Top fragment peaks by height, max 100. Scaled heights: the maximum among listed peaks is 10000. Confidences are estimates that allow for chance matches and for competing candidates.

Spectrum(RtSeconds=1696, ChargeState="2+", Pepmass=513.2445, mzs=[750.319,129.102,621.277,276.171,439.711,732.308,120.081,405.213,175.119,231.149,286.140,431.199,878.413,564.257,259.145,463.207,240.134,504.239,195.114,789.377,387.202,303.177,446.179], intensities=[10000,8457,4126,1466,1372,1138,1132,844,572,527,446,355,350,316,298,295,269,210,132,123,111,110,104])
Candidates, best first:
1) FKEGTC(cam)QR - confident
Modified residues: carbamidomethylation on C6 | Monoisotopic mass: 1024.4760 Da | Error: -1.5 ppm | Intensity explained: 70% | Bond coverage: 7 of 7 | Protein match: tRNA (guanine(26)-N(2))-dimethyltransferase (TRMT1, Q9NXH9) | Location: 609-616 | Measured neutral mass: 1024.474 Da | Residues whose order the peaks leave open: none
Fragment matches:
| m/z | ion |
|---|---|
| 175.119 | y1 |
| 303.177 | y2 |
| 463.207 | y3 |
| 564.257 | y4 |
| 621.277 | y5 |
| 750.319 | y6 |
| 878.413 | y7 |
| 439.711 | y7++ |
| 276.171 | b2 |
| 405.213 | b3 |
| 446.179 | y3-NH3 |
| 732.308 | y6-H2O |
| 431.199 | y7-NH3++ |
| 259.145 | b2-NH3 |
| 387.202 | b3-H2O |
| 504.239 | p-H2O++ |
| 120.081 | Imm-F |

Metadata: Sample: Homo sapiens. The sample: material: cell line; strain: PEO1. The peptides come from proteins digested with trypsin. Fragmentation technique: HCD.